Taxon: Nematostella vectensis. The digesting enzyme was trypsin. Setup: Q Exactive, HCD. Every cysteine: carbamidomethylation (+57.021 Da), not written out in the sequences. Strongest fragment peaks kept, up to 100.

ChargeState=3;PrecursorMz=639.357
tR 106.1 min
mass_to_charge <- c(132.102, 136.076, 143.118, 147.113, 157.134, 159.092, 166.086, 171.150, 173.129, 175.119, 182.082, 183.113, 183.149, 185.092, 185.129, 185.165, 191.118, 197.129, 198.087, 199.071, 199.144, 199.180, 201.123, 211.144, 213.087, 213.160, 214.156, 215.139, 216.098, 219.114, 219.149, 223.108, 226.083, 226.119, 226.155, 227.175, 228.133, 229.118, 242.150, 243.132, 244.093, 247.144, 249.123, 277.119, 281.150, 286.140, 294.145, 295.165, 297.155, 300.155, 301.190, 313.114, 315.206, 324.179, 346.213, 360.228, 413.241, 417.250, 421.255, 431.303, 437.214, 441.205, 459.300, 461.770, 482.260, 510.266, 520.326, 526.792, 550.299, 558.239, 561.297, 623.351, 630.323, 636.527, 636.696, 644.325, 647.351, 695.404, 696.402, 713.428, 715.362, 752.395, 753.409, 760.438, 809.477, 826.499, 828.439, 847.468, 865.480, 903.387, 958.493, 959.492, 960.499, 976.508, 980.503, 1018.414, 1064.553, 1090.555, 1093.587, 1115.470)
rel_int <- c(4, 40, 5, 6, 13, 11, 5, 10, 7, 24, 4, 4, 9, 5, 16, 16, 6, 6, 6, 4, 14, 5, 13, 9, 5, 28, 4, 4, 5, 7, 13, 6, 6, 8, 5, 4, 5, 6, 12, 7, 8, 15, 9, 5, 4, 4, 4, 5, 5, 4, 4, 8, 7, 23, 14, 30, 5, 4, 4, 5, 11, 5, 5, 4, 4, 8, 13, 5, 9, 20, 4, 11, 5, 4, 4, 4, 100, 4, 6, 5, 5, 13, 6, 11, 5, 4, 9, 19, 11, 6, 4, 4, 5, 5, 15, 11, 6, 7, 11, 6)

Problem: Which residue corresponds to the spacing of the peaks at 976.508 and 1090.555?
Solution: The interval measures 114.047 and matches asparagine (N), residue mass 114.043.

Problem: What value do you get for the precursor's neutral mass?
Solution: By the relation M = (m/z − 1.00728) × 3, M is 1915.049 Da.

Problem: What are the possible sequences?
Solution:
* QLKETLLNESLPLFDR 0.99

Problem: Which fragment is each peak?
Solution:
y1	175.119
a2	214.156
y3^2	219.114
b2	242.150
y5^2	324.179
y3	437.214
b8-H2O^2	461.770
b4-NH3	482.260
y4	550.299
y5-NH3	630.323
y5	647.351
b6-H2O	695.404
y6	760.438
b7-NH3	809.477
b7	826.499
y7	847.468
y8-H2O	958.493
y8-NH3	959.492
y8-NH3+i	960.499
y8	976.508
y9	1090.555

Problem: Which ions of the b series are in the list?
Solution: b2 and b7.

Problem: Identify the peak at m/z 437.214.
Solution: The ion y3 gives the peak at m/z 437.214; it corresponds to the last 3 residues (FDR), charge 1+.